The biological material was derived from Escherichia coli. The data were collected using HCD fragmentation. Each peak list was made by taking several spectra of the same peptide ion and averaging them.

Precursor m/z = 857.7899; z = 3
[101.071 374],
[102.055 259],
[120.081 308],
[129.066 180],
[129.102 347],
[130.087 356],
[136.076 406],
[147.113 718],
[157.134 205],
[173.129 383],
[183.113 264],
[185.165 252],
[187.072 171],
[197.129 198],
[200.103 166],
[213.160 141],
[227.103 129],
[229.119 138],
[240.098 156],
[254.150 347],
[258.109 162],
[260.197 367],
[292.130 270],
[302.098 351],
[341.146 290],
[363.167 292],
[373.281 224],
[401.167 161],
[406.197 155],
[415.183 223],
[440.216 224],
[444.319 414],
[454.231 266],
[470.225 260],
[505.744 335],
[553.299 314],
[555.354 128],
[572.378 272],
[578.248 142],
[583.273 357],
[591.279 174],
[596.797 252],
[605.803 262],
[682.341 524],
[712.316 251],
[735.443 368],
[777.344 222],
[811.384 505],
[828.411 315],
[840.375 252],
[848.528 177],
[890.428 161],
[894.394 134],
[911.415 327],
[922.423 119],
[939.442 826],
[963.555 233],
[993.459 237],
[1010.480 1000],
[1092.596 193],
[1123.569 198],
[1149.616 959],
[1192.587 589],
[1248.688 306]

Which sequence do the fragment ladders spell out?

The precursor, m/z 857.7899 with charge state 3+, has neutral mass 2570.348 Da.

y series, read from the C-terminus, starting from water plus a proton (19.018):
y1 147.113: +128.095 = K
y2 260.197: +113.084 = L/I
y3 373.281: +113.084 = L/I
y4 444.319: +71.038 = A
y5 572.378: +128.059 = Q
y6 735.443: +163.065 = Y
y7 848.528: +113.085 = L/I
y8 963.555: +115.027 = D
y9 1092.596: +129.041 = E
y10 1149.616: +57.020 = G
y11 1248.688: +99.072 = V
Between the last y ion and the whole peptide (MH+): 1322.67 = an unresolved gap

The b series goes from the N-terminus, and its starting value is a proton (1.007):
b2 197.129: +196.122 = possibly P + V
b4 440.216: +243.087 = possibly D + Q, or E + N, or G + W
b5 553.299: +113.083 = L/I
b6 682.341: +129.042 = E
b7 811.384: +129.043 = E
b8 939.442: +128.058 = Q
b9 1010.480: +71.038 = A
b10 1123.569: +113.089 = L/I

Joining the ladders at b 1123.569 and y 1248.688: 200.11 = possibly L/I + S, or T + V

The steps fix {196.122}{243.087}LEEQAL{200.11}VGEDLYQALLK, where a mass stands for residues that they leave open. Each L may be isoleucine.

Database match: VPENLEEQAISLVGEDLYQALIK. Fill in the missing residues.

The gap of 196.122 is VP, calculated 196.121.
The gap of 243.087 is EN, calculated 243.086.
The gap of 200.11 is SL, calculated 200.116.
The whole peptide comes to 2570.348 Da, against 2570.348 measured.

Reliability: 98%
Ions assigned: 1010.480 is b9 | 1149.616 is y10 | 939.442 is b8 | 147.113 is y1 | 1192.587 is b11-H2O | 682.341 is b6 | 811.384 is b7 | 444.319 is y4 | 136.076 is Y immonium | 101.071 is Q immonium | 735.443 is y6 | 260.197 is y2 | 583.273 is int. PENLE | 130.087 is y1-NH3 | 302.098 is int. GED | 129.102 is y1-H2O | 553.299 is b5 | 1248.688 is y11 | 363.167 is int. YQA | 341.146 is int. PEN | 572.378 is y5 | 292.130 is int. YQ | 454.231 is int. PENL | 102.055 is E immonium | 185.165 is int. LV-CO | 712.316 is int. PENLEE | 993.459 is b9-NH3 | 963.555 is y8 | 373.281 is y3 | 440.216 is b4 | 415.183 is int. GEDL | 197.129 is b2 | 1123.569 is b10 | 1092.596 is y9 | 848.528 is y7 | 187.072 is int. GE | 200.103 is int. QA | 258.109 is int. EQ | 401.167 is int. VGED | 240.098 is int. EQ-H2O | 213.160 is int. LV | 229.119 is int. DL | 227.103 is int. PE | 555.354 is y5-NH3 | 922.423 is b8-NH3